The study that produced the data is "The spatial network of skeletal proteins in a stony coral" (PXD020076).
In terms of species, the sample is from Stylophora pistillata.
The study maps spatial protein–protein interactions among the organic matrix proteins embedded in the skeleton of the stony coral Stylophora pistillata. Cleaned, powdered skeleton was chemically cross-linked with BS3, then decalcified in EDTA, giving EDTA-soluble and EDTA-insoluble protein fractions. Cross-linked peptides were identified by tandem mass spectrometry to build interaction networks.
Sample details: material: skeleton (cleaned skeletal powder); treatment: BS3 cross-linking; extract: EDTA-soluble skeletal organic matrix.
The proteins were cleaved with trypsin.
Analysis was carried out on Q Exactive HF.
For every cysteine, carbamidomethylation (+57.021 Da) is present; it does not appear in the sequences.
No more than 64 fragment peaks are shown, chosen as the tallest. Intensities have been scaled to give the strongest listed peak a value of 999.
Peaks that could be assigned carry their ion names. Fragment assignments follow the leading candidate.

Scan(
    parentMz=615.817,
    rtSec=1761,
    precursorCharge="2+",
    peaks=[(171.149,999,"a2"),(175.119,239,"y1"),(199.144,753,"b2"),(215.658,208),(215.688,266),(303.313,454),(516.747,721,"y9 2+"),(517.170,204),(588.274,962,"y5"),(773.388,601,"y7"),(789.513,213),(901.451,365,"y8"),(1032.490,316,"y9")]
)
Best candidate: VVMQGKPNSN[Deamidated]R
Assignment confidence: strong
Not ruled out: VVMQGKPN[Deamidated]SNR, very weak
Localization is not certain.
Formula: C50H87N17O17S | Theoretical neutral mass: 1229.6187 Da | Intensity explained: 79% | Bonds covered: 5 of 10 | Source protein: Hemicentin-1 (HMCN1, A0A2B4SKM3) | Organism: Stylophora pistillata | Neutral mass: 1229.619 Da